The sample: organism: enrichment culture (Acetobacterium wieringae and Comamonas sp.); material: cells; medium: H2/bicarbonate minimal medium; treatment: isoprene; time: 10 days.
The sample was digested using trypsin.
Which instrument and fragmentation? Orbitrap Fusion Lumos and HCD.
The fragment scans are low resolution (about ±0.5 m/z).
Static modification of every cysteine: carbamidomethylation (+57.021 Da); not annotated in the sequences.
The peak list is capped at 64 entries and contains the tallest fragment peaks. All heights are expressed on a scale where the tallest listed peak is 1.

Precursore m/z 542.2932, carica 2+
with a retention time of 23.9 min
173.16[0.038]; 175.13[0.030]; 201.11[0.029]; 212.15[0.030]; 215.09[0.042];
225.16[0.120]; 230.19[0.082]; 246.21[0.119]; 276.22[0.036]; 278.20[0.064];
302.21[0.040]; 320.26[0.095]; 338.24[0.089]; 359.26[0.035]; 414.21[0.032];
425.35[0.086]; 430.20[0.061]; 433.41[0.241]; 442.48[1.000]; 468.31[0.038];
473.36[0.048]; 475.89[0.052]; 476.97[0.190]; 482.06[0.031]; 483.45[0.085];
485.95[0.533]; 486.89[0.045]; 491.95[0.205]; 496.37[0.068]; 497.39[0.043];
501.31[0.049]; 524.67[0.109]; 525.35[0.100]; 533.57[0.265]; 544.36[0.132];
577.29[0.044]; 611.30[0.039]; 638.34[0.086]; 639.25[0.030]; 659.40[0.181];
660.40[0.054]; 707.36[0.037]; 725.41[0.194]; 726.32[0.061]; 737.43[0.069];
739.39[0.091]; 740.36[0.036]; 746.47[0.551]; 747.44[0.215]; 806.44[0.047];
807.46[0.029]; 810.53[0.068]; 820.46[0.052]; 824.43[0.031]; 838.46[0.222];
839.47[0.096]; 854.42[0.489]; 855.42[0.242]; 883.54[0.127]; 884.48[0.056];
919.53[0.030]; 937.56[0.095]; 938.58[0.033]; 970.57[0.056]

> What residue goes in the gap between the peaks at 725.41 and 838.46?
Measured gap 113.05 versus residue mass 113.08: a match to leucine or isoleucine (L/I).

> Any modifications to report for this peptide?
No, nothing to report.

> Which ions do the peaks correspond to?
246.21: y2 +VK
359.26: y3 +L
473.36: y5 +GG
544.36: y6 +A
659.40: y7 +D
746.47: y8 +S
883.54: y9 +H
442.48: y9++
970.57: y10 +S
485.95: y10++
201.11: b2 +LS
338.24: b3 +H
425.35: b4 +S
611.30: b6 +DA
725.41: b8 +GG
838.46: b9 +L
937.56: b10 +V
433.41: y9-H2O++
476.97: y10-H2O++
320.26: b3-H2O
707.36: b8-H2O
820.46: b9-H2O
919.53: b10-H2O
173.16: a2
533.57: precursor-H2O++
660.40: y7 iso1
726.32: b8 iso1
747.44: y8 iso1
839.47: b9 iso1
884.48: y9 iso1
938.58: b10 iso1

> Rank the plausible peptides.
LSHSDAGGLVK (99%)